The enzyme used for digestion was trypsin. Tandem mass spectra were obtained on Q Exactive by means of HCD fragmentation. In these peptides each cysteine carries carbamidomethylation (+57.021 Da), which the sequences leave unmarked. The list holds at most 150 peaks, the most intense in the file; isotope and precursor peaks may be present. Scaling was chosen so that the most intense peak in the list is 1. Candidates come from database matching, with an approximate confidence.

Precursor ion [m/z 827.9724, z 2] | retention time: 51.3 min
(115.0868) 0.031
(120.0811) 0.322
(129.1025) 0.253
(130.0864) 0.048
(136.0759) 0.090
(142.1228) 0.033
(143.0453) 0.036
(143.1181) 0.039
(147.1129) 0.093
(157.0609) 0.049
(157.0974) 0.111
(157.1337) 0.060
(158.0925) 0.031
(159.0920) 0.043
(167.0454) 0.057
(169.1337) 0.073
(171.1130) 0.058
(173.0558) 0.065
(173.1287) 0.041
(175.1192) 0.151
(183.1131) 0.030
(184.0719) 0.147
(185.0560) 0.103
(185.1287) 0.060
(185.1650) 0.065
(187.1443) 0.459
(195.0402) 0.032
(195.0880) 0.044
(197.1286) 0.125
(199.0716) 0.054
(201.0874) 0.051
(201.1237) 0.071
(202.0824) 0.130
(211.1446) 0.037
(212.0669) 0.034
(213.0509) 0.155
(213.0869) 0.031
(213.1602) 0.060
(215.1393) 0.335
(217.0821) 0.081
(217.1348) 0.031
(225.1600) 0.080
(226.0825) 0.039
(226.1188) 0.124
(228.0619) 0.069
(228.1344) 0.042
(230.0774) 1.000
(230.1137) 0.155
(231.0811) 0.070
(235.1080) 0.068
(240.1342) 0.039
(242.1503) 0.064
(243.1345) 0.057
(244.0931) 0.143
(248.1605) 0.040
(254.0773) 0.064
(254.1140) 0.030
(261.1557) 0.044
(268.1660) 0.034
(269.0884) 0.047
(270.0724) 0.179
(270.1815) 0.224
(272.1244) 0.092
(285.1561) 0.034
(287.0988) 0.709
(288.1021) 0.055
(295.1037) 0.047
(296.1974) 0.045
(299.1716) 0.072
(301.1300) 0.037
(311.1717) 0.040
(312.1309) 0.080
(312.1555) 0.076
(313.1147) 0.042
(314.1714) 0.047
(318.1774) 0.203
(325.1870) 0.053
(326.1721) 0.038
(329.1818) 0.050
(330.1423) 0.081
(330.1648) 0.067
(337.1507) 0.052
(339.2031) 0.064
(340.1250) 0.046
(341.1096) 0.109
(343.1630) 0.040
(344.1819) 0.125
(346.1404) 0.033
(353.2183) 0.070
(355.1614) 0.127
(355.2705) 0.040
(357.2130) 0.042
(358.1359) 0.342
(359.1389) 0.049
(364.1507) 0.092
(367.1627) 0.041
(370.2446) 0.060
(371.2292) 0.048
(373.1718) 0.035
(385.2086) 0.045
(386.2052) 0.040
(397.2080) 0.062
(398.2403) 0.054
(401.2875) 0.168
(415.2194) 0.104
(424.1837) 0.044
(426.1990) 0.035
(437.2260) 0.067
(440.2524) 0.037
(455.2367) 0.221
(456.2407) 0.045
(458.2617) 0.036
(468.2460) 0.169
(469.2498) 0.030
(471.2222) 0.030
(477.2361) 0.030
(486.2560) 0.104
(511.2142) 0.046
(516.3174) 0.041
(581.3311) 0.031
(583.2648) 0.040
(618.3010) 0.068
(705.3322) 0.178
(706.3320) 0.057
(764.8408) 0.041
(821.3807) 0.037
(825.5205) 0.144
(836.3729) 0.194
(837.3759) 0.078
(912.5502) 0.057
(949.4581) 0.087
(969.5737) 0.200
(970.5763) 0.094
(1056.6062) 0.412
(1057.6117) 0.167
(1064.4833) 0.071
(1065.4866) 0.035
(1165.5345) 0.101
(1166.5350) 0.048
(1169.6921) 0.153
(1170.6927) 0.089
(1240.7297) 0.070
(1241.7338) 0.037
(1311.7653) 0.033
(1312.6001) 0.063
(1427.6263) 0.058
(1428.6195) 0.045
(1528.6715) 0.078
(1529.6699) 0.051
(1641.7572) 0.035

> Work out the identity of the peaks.
158.0925: y1-17, 175.1192: y1, 187.1443: a2, 197.1286: b2-18, 215.1393: b2, 254.1140: internal-EAA-18, 272.1244: internal-EAA, 314.1714: internal-IEA, 326.1721: b3-18, 329.1818: internal-AISG, 344.1819: b3, 385.2086: internal-IEAA, 397.2080: b4-18, 401.2875: y3, 415.2194: b4, 458.2617: a5, 468.2460: b5-18, 469.2498: b5-18 13C, 486.2560: b5, 516.3174: y4, 581.3311: b6-18, 825.5205: y7, 912.5502: y8, 969.5737: y9, 970.5763: y9 13C, 1056.6062: y10, 1057.6117: y10 13C, 1169.6921: y11, 1170.6927: y11 13C, 1240.7297: y12, 1241.7338: y12 13C, 1311.7653: y13

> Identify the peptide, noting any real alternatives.
TIEAAISGSPLVDLLR (confidence 0.99)

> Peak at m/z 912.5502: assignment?
Assignment for m/z 912.5502: y8, i.e. the last 8 residues (SPLVDLLR), charge 1+.

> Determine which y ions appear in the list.
y1, y3, y4, y7, y8, y9, y10, y11, y12 and y13.

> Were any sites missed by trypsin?
No missed cleavages.

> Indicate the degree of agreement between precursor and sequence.
The calculated value is m/z 827.9723, and the resulting error is +0.1 ppm.